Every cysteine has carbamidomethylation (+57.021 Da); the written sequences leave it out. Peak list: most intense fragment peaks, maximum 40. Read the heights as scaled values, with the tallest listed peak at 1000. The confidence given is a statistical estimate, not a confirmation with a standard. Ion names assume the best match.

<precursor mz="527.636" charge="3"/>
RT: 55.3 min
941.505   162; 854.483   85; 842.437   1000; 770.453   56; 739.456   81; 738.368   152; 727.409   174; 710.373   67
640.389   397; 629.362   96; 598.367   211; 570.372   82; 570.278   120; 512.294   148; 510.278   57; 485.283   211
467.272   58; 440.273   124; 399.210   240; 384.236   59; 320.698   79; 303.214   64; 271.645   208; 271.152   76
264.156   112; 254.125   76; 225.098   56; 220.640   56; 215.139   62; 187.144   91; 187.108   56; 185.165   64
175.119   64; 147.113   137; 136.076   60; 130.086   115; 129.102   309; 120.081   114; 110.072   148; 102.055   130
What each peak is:
- Imm-E, 102.055
- Imm-H, 110.072
- y1-18, 129.102
- y1-17, 130.086
- y1, 147.113
- internal IT-28, 187.144
- internal IT, 215.139
- y3^2, 220.640
- internal SH, 225.098
- b2-17, 254.125
- y4^2, 264.156
- b2, 271.152
- y2, 303.214
- y5^2, 320.698
- b3, 384.236
- y3, 440.273
- b4-18, 467.272
- b4, 485.283
- y4-17, 510.278
- a5, 570.372
- b5, 598.367
- y5, 640.389
- b6, 727.409
- y6, 739.456
- b7, 842.437
- y7, 854.483
- b8, 941.505
First choice: NRITLEDVISHRK
Match probability: 99%
Mods: none
Bonds covered: 11 of 12
Taxon: Mus musculus
Precursor neutral mass: 1579.886 Da
Residues whose order the peaks leave open: N1-R2

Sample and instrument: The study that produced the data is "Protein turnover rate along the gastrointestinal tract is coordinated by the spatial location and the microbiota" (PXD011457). The specimen is from Mus musculus. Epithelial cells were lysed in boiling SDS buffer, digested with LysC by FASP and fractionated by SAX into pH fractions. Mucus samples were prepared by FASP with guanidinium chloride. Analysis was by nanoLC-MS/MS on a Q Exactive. Conditions of this sample: fraction: SAX fraction pH 11. The experiment used HCD for fragmentation.